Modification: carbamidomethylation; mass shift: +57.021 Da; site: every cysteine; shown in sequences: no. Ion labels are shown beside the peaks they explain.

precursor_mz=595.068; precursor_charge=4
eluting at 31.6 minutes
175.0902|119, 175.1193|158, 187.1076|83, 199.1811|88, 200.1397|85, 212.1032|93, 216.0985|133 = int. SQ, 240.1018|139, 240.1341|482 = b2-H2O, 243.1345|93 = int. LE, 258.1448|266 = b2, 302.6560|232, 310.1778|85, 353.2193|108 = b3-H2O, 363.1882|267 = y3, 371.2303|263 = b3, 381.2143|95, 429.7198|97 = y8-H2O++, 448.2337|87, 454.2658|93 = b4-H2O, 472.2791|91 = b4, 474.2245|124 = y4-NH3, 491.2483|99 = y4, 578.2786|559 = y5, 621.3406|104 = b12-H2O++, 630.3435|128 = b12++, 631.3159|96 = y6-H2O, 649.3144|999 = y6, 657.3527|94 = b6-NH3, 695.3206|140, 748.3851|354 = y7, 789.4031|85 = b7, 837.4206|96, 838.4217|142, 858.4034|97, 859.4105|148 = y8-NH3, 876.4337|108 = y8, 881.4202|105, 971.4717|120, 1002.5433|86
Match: EKITTTDKLGTALEQVASQSEK
Assignment confidence: confident, 99%
Modified residues: none
Calculated monoisotopic mass: 2376.2384 Da
Explained intensity: 70%
Cleavages seen: 11 of 21
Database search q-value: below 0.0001
Precursor neutral mass: 2376.243 Da
Residues the ladder does not order: E1-K2, T5-D7, K8-A12, L13-E14, S20-K22

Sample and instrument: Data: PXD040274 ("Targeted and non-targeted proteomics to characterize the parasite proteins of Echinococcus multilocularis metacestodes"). In terms of species, the sample is from Echinococcus multilocularis. Sample details: material: metacestode vesicle tissue; method: nanoLC C18, Q Exactive, data-dependent label-free. For digestion, trypsin was used. Acquired with HCD fragmentation.